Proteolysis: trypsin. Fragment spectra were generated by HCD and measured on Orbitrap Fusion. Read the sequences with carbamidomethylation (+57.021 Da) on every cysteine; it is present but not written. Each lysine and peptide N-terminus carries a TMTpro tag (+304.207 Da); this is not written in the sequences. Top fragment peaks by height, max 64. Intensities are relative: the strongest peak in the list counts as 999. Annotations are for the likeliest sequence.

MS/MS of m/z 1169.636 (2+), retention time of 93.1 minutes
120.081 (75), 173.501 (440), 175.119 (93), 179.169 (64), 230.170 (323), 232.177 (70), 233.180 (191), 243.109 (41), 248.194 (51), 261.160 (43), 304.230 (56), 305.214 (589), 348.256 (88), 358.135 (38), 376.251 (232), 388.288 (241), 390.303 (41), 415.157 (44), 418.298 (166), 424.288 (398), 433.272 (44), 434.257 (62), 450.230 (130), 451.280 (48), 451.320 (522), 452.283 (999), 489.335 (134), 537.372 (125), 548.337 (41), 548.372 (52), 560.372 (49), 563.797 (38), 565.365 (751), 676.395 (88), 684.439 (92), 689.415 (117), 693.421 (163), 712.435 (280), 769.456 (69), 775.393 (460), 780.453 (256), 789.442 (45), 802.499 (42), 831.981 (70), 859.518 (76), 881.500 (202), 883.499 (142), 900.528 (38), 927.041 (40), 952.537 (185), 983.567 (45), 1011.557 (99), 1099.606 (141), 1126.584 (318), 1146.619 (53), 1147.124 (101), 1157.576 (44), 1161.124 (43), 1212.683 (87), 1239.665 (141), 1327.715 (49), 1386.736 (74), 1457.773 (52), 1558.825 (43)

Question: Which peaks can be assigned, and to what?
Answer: [(452.283, "b(1)"), (565.365, "b(2)"), (305.214, "cleaved tag"), (451.320, "y(1)"), (424.288, "a(1)"), (1126.584, "b(7)"), (712.435, "b(3)"), (780.453, "y(4)"), (881.500, "y(5)"), (952.537, "y(6)"), (693.421, "y(3)"), (883.499, "b(5)"), (1239.665, "b(8)"), (1099.606, "y(7)"), (537.372, "a(2)"), (1011.557, "b(6)"), (684.439, "a(3)"), (676.395, "y(3)-NH3"), (1212.683, "y(8)"), (120.081, "immonium F"), (1386.736, "b(9)"), (769.456, "b(4)"), (1457.773, "b(10)"), (1327.715, "y(9)"), (983.567, "a(6)"), (415.157, "internal GNQD"), (1558.825, "b(11)"), (1161.124, "prec-NH3^2+"), (261.160, "internal IF"), (243.109, "internal NQ"), (548.337, "y(2)-NH3"), (358.135, "internal NQD")]

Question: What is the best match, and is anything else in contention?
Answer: FIFGNQDLFATSQNK, probability 99%

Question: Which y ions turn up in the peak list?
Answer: y1, y3, y4, y5, y6, y7, y8 and y9.

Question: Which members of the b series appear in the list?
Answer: b1, b2, b3, b4, b5, b6, b7, b8, b9, b10 and b11.